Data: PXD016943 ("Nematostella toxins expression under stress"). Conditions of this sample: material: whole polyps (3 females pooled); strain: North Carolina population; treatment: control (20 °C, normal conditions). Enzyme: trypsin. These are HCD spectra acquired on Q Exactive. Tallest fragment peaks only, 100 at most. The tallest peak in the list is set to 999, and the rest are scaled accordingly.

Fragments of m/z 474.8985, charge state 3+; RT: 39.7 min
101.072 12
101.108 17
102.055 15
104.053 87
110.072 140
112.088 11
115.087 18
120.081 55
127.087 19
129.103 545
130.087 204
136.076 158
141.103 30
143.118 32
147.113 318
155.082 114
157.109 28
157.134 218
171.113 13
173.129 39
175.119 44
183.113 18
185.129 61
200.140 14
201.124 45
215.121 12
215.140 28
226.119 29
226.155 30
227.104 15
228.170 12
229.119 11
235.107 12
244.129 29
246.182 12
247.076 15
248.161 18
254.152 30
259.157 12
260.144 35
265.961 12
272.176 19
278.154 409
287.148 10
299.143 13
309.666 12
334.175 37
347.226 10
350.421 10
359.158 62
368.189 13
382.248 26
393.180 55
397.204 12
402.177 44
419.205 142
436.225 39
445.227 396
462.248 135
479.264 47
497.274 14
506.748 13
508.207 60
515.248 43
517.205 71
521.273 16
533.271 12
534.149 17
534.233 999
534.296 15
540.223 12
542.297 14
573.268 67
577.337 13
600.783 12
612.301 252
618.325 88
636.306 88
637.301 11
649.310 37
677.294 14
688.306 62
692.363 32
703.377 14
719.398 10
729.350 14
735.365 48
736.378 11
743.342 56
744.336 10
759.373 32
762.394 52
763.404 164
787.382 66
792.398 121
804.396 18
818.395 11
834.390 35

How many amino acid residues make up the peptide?
Its length is 12 residues.

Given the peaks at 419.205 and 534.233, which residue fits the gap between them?
The difference is 115.028, which corresponds to aspartate (D), residue mass 115.027.

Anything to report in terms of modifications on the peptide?
No modification to report.

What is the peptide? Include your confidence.
RFDDPGVKDDMK
Conf.: 99%
Also possible: none in contention

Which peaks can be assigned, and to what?
  101.108 Imm-K
  104.053 Imm-M
  112.088 Imm-R-NH3
  120.081 Imm-F
  127.087 int. PG-CO
  129.103 y1-H2O
  130.087 y1-NH3
  147.113 y1
  155.082 int. PG
  228.170 int. VK
  244.129 int. KD
  247.076 int. DM
  254.152 int. PGV
  260.144 y2-H2O
  278.154 y2
  287.148 b2-NH3
  359.158 int. KDD
  368.189 y6²⁺
  382.248 int. PGVK
  393.180 y3
  402.177 b3-NH3
  419.205 b3
  436.225 y8-H2O²⁺
  445.227 y8²⁺
  497.274 int. PGVKD
  506.748 b9-H2O²⁺
  508.207 y4
  517.205 b4-NH3
  534.233 b4
  573.268 b10²⁺
  612.301 int. PGVKDD
  636.306 y5
  688.306 b6
  735.365 y6
  787.382 b7
  792.398 y7

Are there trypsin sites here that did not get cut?
2, on the C-terminal side of R1 and K8.

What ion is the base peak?
The ion observed at m/z 534.233 is b4. It represents the first 4 residues (RFDD), charge 1+.

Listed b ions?
b3, b4, b6, b7 and b10.